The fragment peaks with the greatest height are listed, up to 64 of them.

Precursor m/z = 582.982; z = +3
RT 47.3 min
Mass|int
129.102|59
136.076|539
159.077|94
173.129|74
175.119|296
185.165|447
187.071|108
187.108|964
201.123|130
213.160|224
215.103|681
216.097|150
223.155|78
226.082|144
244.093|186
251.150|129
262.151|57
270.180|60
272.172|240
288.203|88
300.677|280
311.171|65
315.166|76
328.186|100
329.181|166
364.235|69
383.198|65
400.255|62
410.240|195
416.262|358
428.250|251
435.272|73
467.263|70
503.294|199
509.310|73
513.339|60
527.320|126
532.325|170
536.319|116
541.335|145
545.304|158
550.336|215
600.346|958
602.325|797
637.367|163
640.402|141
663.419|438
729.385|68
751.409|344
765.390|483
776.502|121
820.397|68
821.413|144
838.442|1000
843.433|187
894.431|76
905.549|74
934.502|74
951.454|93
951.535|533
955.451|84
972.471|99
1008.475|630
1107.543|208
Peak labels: 136.076 [imm. Y] | 175.119 [y1] | 185.165 [a2] | 213.160 [b2] | 216.097 [internal SAG] | 226.082 [internal GGE-H2O] | 244.093 [internal GGE] | 270.180 [internal GLV] | 288.203 [y2] | 329.181 [internal ISAG] | 383.198 [y7²⁺] | 400.255 [a5] | 410.240 [b5-H2O] | 416.262 [y4] | 428.250 [b5] | 513.339 [a6] | 541.335 [b6] | 545.304 [y5] | 602.325 [y6] | 640.402 [b7] | 765.390 [y7] | 894.431 [y8] | 951.454 [y9] | 1008.475 [y10] | 1107.543 [y11]
Peptide call: VISAGLVVGGEYGEGALR - very strong
Modifications: none
Elemental formula: C77H127N21O25
Explained intensity: 41%
Cleavages seen: 13 of 17
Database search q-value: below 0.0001
Observed mass: 1745.924 Da
Order not shown by the fragments: V1-I2, S3-G5, G15-A16

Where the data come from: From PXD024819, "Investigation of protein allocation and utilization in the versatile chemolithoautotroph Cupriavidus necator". Taxon: Cupriavidus necator H16. The study asks how the chemolithoautotroph Cupriavidus necator H16 allocates its proteome across growth conditions. Cells were grown in chemostats limited by fructose, formate, succinate or ammonium, with the dilution (growth) rate raised stepwise from 0.05 to 0.25 per hour. Steady-state proteomes were quantified label-free and used to constrain a resource balance analysis model. Sample conditions: strain: H16 (DSM 428); genome: GCA_000009285.2; material: whole cells; setting: chemostat steady state; medium: minimal medium, ammonium limitation (fructose carbon source); dilution rate: 0.20 per hour. Cleavage enzyme: trypsin. The measurements used Q Exactive HF as the mass spectrometer and HCD for fragmentation.